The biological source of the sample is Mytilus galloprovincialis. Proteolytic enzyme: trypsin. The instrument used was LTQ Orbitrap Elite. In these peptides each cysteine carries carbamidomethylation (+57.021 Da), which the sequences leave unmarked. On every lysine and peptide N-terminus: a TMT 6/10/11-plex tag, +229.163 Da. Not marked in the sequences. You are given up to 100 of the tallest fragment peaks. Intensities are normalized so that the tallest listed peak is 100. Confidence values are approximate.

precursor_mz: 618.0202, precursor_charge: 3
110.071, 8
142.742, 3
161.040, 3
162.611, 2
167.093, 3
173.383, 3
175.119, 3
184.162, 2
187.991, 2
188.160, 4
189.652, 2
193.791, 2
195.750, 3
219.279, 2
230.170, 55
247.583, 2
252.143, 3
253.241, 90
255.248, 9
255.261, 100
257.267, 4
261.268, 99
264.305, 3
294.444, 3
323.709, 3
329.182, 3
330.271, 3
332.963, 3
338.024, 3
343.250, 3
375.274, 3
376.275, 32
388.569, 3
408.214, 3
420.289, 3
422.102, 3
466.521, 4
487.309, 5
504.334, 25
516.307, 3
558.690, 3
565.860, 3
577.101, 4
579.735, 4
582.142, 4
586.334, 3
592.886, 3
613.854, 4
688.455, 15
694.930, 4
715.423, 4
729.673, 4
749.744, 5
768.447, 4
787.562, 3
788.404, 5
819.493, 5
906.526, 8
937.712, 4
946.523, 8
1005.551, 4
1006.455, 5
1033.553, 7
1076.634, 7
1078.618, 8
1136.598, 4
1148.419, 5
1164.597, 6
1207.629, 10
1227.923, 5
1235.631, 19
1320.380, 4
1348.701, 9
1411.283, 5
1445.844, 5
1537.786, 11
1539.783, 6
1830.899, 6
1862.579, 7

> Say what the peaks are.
{"y1": 376.28, "y2": 504.33, "y4": 688.46, "y5": 819.49, "y6": 906.53, "b4": 946.52, "b5": 1033.55, "b6": 1164.60, "b7": 1235.63, "y2-NH3": 487.31, "a6": 1136.60, "a7": 1207.63, "intact tag": 230.17}

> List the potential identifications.
KDEDSMAIQK
Probability: 99%

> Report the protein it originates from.
Coiled-coil domain-containing protein 39 (MGAL_10B087466, A0A8B6DXB5), residues 156 to 165.

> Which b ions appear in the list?
b4, b5, b6 and b7.

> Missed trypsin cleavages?
1, C-terminal to K1.